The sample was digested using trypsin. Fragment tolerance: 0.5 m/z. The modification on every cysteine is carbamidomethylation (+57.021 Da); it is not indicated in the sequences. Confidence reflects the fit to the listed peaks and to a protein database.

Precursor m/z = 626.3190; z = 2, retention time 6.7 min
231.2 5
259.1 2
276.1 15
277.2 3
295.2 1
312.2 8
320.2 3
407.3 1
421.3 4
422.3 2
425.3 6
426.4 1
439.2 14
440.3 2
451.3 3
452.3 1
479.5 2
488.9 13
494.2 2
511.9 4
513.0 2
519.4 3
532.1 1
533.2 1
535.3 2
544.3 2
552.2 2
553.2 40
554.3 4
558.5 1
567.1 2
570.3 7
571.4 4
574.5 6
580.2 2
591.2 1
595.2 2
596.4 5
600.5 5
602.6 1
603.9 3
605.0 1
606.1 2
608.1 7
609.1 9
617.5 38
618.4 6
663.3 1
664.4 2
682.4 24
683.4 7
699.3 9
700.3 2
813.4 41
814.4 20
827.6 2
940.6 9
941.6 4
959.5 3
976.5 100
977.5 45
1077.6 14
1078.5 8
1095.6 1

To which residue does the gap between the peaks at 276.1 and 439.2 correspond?
A residue mass of 163.1, that of tyrosine (Y), matches the observed gap of 163.1.

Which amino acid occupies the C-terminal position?
Arginine, symbol R.

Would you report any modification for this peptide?
Nope.

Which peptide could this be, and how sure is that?
FKYMEQLHR (99%)

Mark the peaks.
976.5 → y7
977.5 → y7 iso1
813.4 → y6
553.2 → y4 or y8++
617.5 → parent-H2O++
682.4 → y5
814.4 → y6 iso1
276.1 → b2
439.2 → b3
1077.6 → b8
488.9 → y7++
699.3 → b5
940.6 → b7
312.2 → y2
1078.5 → b8 iso1
683.4 → y5 iso1
570.3 → b4
425.3 → y3
421.3 → b3-H2O
571.4 → b4 iso1
941.6 → b7 iso1
959.5 → y7-NH3
440.3 → b3 iso1
664.4 → y5-H2O
700.3 → b5 iso1
426.4 → y3 iso1

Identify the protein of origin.
Ubiquitin carboxyl-terminal hydrolase 46 (Usp46, P62069), residues 258 to 266.

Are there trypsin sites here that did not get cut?
Missed sites: 1, after K2.

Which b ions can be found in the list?
b2, b3, b4, b5, b7 and b8.